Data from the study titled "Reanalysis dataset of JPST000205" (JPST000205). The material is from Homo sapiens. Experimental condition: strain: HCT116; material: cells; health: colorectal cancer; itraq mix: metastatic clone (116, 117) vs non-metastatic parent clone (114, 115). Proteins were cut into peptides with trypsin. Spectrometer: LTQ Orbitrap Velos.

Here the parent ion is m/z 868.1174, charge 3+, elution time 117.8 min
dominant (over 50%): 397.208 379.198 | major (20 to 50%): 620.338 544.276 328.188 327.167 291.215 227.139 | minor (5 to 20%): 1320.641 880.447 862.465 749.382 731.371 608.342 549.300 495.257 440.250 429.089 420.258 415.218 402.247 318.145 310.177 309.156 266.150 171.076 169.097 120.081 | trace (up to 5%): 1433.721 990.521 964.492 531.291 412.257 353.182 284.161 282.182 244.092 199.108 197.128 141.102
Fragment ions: 291.215 [y1 +K[iTRAQ4plex]], 420.258 [y2 +E], 549.300 [y3 +E], 620.338 [y4 +A], 749.382 [y5 +E], 862.465 [y6 +L], 990.521 [y7 +Q], 1320.641 [y10 +SQD], 1433.721 [y11 +L], 880.447 [y14^2+ +PTQ], 964.492 [y16^2+ +PA], 227.139 [b2 +[Acetyl]-AL], 328.188 [b3 +T], 415.218 [b4 +S], 402.247 [y2-18], 531.291 [y3-18], 266.150 [y3-18^2+], 731.371 [y5-18], 310.177 [b3-18], 397.208 [b4-18], 544.276 [b5-18], 141.102 [PA-28 internal], 169.097 [PA internal], 199.108 [PT internal], 244.092 [QD internal], 282.182 [LPA internal], 309.156 [PTQ-18 internal], 327.167 [PTQ internal], 440.250 [PTQL internal], 495.257 [PAPTQ internal], 608.342 [PAPTQL internal], 120.081 [F immonium]
Rank 1: [Acetyl]-ALTSFLPAPTQLSQDQLEAEEK[iTRAQ4plex] (confident, 99%)
Modifications: acetylation on the N-terminus and an iTRAQ 4-plex tag on K22; Chemical formula: C112[13C]3H184N27[15N]O40; Calculated mass: 2601.3296 Da; Error: +0.3 ppm; Cleavages seen: 14 of 21; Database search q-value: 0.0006; Protein: SNW domain-containing protein 1 (SNW1, Q13573); Residues: 2-23; Taxon: Homo sapiens; Measured neutral mass: 2601.330 Da; Order not fixed by the main ion series: A1-L2, F5-L6, P7-A8, P9-Q11, S13-D15